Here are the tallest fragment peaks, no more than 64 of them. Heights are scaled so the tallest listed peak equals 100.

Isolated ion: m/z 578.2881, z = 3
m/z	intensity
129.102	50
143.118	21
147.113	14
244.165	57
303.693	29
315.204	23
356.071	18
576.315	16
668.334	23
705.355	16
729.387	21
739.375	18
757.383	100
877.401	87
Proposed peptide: ERGLETAVGDEGGFAPK, highly likely, 90%
Modified residues: none
Elemental formula: C74H117N21O27
Precursor mass error: -0.2 ppm
Matched intensity: 86%
Bond coverage: 7 of 16
Source protein: Enolase (eno, Q8DTS9)
Residues: 195-211
Organism: Streptococcus mutans
Residues whose order the peaks leave open: E1-A7, G9-D10, G12-F14
Peak identities: 757.383: b7; 877.401: y9; 244.165: y2; 129.102: y1-H2O; 315.204: y3; 668.334: b6-H2O; 729.387: a7; 739.375: b7-H2O; 576.315: y6; 705.355: y7; 147.113: y1

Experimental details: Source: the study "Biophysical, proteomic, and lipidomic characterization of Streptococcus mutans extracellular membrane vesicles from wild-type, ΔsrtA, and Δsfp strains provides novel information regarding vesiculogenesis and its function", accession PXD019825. Taxonomy: Streptococcus mutans serotype C. Conditions of this sample: material: cytoplasmic membrane; medium: Terleckyj defined medium; genotype: srtA deletion. The protein sample was treated with trypsin for digestion. MS/MS acquired on Q Exactive HF.